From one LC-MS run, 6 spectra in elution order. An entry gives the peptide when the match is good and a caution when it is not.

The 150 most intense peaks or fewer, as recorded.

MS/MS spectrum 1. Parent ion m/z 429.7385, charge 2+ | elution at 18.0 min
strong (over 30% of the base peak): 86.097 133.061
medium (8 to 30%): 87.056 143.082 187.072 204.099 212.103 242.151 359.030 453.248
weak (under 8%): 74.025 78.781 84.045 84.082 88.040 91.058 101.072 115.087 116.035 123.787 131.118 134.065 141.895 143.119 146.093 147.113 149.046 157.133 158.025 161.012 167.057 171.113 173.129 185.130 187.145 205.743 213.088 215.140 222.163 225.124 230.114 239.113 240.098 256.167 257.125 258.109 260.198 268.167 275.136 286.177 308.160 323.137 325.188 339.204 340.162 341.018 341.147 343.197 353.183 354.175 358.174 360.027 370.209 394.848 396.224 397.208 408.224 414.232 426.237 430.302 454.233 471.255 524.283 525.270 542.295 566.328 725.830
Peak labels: none
Top hit: unknown

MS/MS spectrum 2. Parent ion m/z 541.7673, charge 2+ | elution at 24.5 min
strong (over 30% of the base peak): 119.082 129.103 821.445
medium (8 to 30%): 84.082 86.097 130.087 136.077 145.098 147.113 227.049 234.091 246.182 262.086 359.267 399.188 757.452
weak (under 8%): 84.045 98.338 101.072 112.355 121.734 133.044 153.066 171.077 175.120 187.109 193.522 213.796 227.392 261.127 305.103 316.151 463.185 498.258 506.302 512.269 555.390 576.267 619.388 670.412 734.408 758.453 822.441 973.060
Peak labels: none
Top hit: none found

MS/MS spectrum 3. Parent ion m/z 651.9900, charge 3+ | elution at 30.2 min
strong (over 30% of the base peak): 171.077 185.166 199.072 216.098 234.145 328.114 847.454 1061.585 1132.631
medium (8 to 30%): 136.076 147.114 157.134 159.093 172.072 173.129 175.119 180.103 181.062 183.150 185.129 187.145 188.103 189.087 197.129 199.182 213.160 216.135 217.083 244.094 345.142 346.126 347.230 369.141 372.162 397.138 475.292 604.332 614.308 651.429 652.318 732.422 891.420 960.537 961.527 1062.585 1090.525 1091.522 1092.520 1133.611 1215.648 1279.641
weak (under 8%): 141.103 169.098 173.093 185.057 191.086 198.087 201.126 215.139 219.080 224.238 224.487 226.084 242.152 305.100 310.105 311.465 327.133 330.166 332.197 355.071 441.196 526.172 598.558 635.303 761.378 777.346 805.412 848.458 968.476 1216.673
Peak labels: none
Top hit: no reliable match

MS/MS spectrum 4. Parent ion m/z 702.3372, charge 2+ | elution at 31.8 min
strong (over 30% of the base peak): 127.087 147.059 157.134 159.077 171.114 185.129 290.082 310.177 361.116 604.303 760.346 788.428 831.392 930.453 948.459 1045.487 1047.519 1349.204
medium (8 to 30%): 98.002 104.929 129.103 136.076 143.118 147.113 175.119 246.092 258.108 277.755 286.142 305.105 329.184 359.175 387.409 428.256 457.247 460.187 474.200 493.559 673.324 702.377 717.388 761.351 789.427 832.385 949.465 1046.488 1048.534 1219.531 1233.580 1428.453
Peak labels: none
Top hit: unidentified

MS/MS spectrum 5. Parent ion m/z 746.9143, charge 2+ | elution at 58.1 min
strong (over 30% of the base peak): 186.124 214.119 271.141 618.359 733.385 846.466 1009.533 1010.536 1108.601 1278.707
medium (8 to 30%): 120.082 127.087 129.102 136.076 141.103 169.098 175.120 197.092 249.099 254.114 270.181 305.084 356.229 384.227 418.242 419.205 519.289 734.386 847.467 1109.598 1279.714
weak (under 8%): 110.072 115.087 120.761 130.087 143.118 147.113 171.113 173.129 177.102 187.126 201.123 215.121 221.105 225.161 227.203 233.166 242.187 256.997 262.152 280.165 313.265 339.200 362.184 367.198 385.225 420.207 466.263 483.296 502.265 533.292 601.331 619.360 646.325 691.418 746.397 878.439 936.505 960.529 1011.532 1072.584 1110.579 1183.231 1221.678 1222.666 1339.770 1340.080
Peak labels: none
Top hit: no confident match

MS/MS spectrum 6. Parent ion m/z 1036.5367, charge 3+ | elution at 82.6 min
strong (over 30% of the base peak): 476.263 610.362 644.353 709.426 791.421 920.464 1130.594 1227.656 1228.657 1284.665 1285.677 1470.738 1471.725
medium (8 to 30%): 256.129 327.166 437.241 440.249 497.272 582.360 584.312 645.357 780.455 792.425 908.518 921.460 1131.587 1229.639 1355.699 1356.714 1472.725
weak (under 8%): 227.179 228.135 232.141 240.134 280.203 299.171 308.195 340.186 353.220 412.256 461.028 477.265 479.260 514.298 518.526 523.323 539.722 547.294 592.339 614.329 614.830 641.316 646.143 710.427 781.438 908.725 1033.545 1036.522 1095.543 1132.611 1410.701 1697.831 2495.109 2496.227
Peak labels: none
Top hit: none found

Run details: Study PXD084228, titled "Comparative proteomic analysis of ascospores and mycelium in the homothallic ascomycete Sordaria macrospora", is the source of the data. Sample: Sordaria macrospora. Mycelium (liquid SWG, 4 days) or ascospores (solid SWG, 9-12 days) ground in liquid nitrogen, lysed; 12% SDS-PAGE lanes cut into 6 slices, in-gel digestion, C18 STAGE tips; nanoLC C18 on Q Exactive HF, data-dependent top-10 HCD. Sample conditions: genotype: wild type; medium: SWG medium. Protein cleavage by trypsin. Tandem mass spectra were obtained on Q Exactive HF by means of HCD fragmentation.